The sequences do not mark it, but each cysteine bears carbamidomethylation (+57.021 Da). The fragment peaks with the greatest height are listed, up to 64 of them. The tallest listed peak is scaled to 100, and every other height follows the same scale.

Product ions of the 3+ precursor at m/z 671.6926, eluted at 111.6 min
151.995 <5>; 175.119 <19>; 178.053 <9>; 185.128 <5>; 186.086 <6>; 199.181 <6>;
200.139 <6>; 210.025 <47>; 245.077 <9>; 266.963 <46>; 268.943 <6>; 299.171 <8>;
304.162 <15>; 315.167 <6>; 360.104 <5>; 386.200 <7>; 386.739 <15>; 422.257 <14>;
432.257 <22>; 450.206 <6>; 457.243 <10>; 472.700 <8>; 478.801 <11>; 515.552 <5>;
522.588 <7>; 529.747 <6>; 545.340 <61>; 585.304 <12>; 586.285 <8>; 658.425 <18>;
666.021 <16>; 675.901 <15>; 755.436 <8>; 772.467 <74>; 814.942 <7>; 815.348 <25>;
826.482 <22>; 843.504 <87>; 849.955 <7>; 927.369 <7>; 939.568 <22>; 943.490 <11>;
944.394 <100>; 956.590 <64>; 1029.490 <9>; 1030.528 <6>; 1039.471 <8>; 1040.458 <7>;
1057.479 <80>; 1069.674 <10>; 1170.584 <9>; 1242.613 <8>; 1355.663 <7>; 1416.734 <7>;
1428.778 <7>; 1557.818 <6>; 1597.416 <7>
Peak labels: {"175.119": "y1", "185.128": "int. LA", "186.086": "int. AN", "245.077": "int. DE", "299.171": "int. LAN", "304.162": "y2", "315.167": "b3", "360.104": "int. DDE", "386.200": "b4", "386.739": "y6++", "422.257": "y7++", "432.257": "y3", "457.243": "b5", "472.700": "b9++", "478.801": "y8++", "545.340": "y4", "585.304": "b6", "658.425": "y5", "666.021": "parent-NH3+++", "755.436": "y6-NH3", "772.467": "y6", "815.348": "b8", "826.482": "y7-NH3", "843.504": "y7", "849.955": "y15++", "927.369": "b9-NH3", "939.568": "y8-NH3", "944.394": "b9", "956.590": "y8", "1029.490": "a10", "1039.471": "b10-H2O", "1040.458": "b10-NH3", "1057.479": "b10", "1069.674": "y9", "1428.778": "y12"}
Rank 1: KGEAAQDDEILANIIKER [firm]
PTMs: none; Mass error: +1.1 ppm; Share of listed intensity explained: 77%; Cleavages seen: 14 of 17; Neutral mass: 2012.056 Da; Stretches of unproven order: K1-E3

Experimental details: Species listed for the study: Leishmania tarentolae and Trypanosoma cruzi cruzi. The protease here was trypsin. Instrument = Q Exactive.